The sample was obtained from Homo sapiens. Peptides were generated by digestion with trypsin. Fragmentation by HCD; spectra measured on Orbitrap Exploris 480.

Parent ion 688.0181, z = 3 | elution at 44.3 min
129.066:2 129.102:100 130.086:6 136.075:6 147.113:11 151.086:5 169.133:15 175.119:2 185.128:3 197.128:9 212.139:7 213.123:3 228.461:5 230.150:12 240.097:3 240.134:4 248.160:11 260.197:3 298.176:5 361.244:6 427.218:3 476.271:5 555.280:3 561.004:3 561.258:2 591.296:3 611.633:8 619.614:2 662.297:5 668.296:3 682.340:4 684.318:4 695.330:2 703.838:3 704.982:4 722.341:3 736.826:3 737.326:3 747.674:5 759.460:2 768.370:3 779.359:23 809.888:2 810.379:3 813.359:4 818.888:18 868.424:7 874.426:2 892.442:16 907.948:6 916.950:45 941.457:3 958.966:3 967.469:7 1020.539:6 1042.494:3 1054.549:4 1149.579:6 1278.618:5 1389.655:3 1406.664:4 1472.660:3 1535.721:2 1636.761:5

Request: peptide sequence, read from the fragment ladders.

The neutral mass calculated from the precursor m/z 688.0181 and charge 3+ is 2061.032 Da.

y series read C-terminus first; origin at water plus a proton (19.018):
y1 147.113: +128.095 = K
y2 248.160: +101.047 = T
y3 361.244: +113.084 = L/I
y4 476.271: +115.027 = D
y5 591.296: +115.025 = D
y6 722.341: +131.045 = M
y7 779.359: +57.018 = G
y8 892.442: +113.083 = L/I
y9 1020.539: +128.097 = K
y10 1149.579: +129.040 = E
y11 1278.618: +129.039 = E
y13 1535.721: +257.103 = a gap that could be A + W, or E + Q
y14 1636.761: +101.040 = T
Last y -> MH+ (whole peptide): 425.28 = a gap (residues unknown)

From the N-terminus, the b series, with one proton (1.007) as its origin:
b2 230.150: +229.143 = a gap that could be K + T
b? 1042.494: +812.344 = a gap (residues unknown)

b 230.150 plus y 1636.761 differs from the neutral mass plus two protons by 196.14 = a gap that could be P + V

Combined: [229.143 Da][196.14 Da]T[257.103 Da]EEKLGMDDLTK. These steps give only the mass of each gap. Each L may be isoleucine.

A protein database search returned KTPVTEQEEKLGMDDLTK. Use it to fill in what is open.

KT weighs 229.143, for the gap of 229.143.
PV weighs 196.121, for the gap of 196.14.
EQ weighs 257.101, for the gap of 257.103.
Whole peptide: calculated 2061.030 Da, measured 2061.032.

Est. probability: 0.99
Ions assigned: y1-H2O at 129.10, y1-NH3 at 130.09, y1 at 147.11, int(PV-CO) at 169.13, int(PV) at 197.13, b2-H2O at 212.14, b2-NH3 at 213.12, b2 at 230.15, y2 at 248.16, int(TPV) at 298.18, y3 at 361.24, int(PVTE) at 427.22, y4 at 476.27, int(PVTEQ) at 555.28, y5 at 591.30, y16 3+ at 611.63, prec-NH3 3+ at 682.34, int(PVTEQE) at 684.32, y12-NH3 2+ at 695.33, y12 2+ at 703.84, y6 at 722.34, y13 2+ at 768.37, y7 at 779.36, y14-H2O 2+ at 809.89, y14-NH3 2+ at 810.38, y14 2+ at 818.89, y15 2+ at 868.42, y8-H2O at 874.43, y8 at 892.44, b16 2+ at 907.95, y16 2+ at 916.95, y17-NH3 2+ at 958.97, y17 2+ at 967.47, y9 at 1020.54, b9 at 1042.49, y10 at 1149.58, y11 at 1278.62, y12-NH3 at 1389.66, y13 at 1535.72, y14 at 1636.76